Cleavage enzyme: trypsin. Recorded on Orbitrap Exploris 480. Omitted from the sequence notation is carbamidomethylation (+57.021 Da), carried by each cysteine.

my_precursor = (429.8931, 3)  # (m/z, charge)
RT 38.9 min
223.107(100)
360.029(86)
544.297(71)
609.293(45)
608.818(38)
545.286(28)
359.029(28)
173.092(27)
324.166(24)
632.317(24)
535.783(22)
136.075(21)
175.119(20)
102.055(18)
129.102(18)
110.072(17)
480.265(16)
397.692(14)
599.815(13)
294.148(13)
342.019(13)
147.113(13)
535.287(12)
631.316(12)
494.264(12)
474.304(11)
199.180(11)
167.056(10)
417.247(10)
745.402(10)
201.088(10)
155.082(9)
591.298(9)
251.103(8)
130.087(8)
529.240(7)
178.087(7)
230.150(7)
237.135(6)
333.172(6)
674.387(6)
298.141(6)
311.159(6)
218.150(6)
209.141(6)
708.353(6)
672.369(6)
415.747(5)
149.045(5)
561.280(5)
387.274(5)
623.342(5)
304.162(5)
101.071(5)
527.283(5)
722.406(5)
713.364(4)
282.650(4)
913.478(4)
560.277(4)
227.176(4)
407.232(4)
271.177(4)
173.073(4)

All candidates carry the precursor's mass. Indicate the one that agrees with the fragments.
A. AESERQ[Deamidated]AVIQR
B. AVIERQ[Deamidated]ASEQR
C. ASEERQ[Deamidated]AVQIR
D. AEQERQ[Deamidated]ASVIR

D
Per candidate, the matched b and y ions number 4 for A, 2 for B, 2 for C and 9 for D.

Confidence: 98%
Fragment annotation: 101.071 = Q immonium; 102.055 = E immonium; 173.092 = a2; 175.119 = y1; 201.088 = b2; 271.177 = y2-NH3; 387.274 = y3; 407.232 = y7-NH3 2+; 415.747 = y7 2+; 474.304 = y4; 480.265 = y8 2+; 535.287 = y9-H2O 2+; 535.783 = y9-NH3 2+; 544.297 = y9 2+; 599.815 = y10-H2O 2+; 608.818 = y10 2+; 674.387 = y6